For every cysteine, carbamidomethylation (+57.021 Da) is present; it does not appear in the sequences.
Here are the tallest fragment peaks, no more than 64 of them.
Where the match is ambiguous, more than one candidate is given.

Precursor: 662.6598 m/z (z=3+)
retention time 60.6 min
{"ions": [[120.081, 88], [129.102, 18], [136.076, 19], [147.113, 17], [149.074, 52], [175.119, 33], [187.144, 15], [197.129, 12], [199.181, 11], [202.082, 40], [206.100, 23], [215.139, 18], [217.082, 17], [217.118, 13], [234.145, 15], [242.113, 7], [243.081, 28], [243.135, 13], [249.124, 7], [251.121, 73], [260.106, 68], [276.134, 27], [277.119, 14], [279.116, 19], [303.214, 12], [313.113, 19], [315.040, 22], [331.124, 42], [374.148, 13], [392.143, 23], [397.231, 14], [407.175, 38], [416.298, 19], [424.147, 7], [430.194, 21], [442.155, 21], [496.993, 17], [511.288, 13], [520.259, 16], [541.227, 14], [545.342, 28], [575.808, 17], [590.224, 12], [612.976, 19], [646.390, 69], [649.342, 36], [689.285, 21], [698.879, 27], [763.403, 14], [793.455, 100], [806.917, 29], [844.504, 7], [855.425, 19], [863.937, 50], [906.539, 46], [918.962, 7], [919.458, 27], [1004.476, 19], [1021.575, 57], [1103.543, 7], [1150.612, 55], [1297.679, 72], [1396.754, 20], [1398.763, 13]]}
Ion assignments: 175.12 is y1; 303.21 is y2; 416.30 is y3; 545.34 is y4; 646.39 is y5; 793.46 is y6; 397.23 is y6 2+; 906.54 is y7; 1021.58 is y8; 511.29 is y8 2+; 1150.61 is y9; 575.81 is y9 2+; 1297.68 is y10; 649.34 is y10 2+; 1396.75 is y11; 698.88 is y11 2+; 763.40 is y12 2+; 806.92 is y13 2+; 863.94 is y14 2+; 260.11 is b2; 374.15 is b3; 590.22 is b5; 689.29 is b6; 855.43 is y14-NH3 2+; 918.96 is y15-H2O 2+; 919.46 is y15-NH3 2+; 243.08 is b2-NH3; 202.08 is internal NS; 215.14 is internal EL-CO; 217.08 is internal SE; 243.14 is internal EL; 249.12 is internal FT; 277.12 is internal FQ[Deamidated]; 313.11 is internal NSE-H2O; 331.12 is internal NSE; 392.14 is internal FQ[Deamidated]D; 430.19 is internal NSEV; 120.08 is imm. F
Proposed sequence: MQNSEVFQ[Deamidated]DLFTELKR, secure
PTMs: deamidation on Q8
Bonds covered: 14 of 15
Observed mass: 1984.958 Da
Residues the ladder does not order: M1-Q2

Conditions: The origin of the sample is Homo sapiens. Fragmentation technique: HCD.